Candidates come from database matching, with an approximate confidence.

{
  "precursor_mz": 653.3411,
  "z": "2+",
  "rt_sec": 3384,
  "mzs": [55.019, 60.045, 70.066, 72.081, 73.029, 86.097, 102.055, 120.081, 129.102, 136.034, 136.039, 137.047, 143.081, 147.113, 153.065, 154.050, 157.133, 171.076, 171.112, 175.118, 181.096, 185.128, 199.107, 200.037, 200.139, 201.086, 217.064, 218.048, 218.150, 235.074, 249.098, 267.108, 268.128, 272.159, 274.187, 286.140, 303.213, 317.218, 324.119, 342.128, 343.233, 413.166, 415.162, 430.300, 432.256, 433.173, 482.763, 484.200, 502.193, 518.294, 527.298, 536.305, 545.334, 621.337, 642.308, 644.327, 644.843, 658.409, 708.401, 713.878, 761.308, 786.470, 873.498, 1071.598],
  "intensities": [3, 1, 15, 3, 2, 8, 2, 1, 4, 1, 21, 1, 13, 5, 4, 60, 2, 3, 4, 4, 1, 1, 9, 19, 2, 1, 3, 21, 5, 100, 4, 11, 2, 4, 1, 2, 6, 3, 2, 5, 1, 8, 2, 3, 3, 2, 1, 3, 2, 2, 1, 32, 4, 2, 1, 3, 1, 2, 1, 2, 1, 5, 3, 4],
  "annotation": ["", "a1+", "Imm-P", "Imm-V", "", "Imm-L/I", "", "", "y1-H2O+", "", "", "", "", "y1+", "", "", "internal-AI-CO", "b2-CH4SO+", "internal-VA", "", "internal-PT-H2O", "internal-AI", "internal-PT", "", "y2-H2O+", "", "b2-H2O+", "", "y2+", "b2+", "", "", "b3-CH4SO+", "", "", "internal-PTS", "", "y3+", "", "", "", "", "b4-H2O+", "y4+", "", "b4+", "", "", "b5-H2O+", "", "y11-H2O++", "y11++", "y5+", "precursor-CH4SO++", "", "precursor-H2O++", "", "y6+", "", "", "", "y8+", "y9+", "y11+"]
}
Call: SM[Oxidation]PTSGAIDIVAK (0.99)
Mass error: +2.3 ppm | Bond coverage: 9 of 12 | Source protein: phosphoglucomutase (alpha-D-glucose-1,6-bisphosphate-dependent) (CNAG_06313, J9W313) | Taxon: Cryptococcus neoformans | Observed mass: 1304.668 Da | Residues whose order the peaks leave open: S1-M2, P3-T4, G6-A7

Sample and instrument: Organism: Cryptococcus neoformans VNI. Sample details: strain: clinical isolate 2807 (VNI); material: cytoplasmic protein extract of yeast cells; medium: minimal medium. Cleaved with trypsin. The instrument in this experiment was Q Exactive HF.